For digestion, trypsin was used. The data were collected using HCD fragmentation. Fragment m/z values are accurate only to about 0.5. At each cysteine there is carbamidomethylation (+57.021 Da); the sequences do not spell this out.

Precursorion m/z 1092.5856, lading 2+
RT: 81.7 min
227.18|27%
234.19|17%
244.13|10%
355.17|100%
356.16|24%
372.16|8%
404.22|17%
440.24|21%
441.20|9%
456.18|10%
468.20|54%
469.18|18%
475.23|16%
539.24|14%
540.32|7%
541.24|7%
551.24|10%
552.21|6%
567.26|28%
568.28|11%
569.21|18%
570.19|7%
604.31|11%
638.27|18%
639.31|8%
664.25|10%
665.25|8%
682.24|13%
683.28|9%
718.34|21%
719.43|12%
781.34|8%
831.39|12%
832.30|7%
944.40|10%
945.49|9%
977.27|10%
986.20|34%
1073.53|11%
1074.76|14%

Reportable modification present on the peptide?
No modifications to list.

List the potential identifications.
{"LTPEQIVAGAMELLNEAGISK": "99%"}

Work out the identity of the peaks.
234.19  y2
404.22  y4
441.20  b4
475.23  y5
541.24  a5
551.24  b5-H2O
569.21  b5
570.19  b5 13C
604.31  y6
638.27  y12++
664.25  b6-H2O
682.24  b6
718.34  y7
719.43  y7 13C
781.34  b7
831.39  y8
832.30  y8 13C
944.40  y9
1073.53  y10

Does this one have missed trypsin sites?
There are none.